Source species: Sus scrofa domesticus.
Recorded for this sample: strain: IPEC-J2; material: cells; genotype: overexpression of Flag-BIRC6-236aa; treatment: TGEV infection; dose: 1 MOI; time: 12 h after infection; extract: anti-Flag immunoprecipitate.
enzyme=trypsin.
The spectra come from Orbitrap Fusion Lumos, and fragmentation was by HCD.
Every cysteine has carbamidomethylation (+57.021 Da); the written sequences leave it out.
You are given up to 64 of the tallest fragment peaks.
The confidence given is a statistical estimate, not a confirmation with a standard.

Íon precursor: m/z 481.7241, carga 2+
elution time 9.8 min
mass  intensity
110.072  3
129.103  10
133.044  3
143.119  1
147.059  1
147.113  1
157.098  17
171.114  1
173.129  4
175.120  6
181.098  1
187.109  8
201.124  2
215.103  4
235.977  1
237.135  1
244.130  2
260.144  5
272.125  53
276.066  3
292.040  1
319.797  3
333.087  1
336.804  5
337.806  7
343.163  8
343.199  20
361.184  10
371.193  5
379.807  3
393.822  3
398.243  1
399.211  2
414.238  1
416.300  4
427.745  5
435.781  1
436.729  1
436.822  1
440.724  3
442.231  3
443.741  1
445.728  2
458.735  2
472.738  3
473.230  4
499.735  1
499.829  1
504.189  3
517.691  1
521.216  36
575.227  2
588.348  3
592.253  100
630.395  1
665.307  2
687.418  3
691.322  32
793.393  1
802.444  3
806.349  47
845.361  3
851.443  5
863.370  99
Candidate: VGDVACGER (99%)
Molecular formula: C37H63N13O15S | Monoisotopic mass: 961.4287 Da | Bond coverage: 7 of 8 | Order taken from the database: G7-E8
Fragment annotation:
| m/z | ion |
|---|---|
| 129.103 | a2 |
| 133.044 | imm(C(cam)) |
| 143.119 | int. VA-CO |
| 157.098 | b2 |
| 171.114 | int. VA |
| 175.120 | y1 |
| 187.109 | int. DV-CO |
| 215.103 | int. DV |
| 244.130 | a3 |
| 272.125 | b3 |
| 343.163 | int. GDVA |
| 343.199 | a4 |
| 361.184 | y3 |
| 371.193 | b4 |
| 414.238 | a5 |
| 442.231 | b5 |
| 504.189 | y4-NH3 |
| 521.216 | y4 |
| 575.227 | y5-NH3 |
| 592.253 | y5 |
| 691.322 | y6 |
| 806.349 | y7 |
| 845.361 | y8-H2O |
| 863.370 | y8 |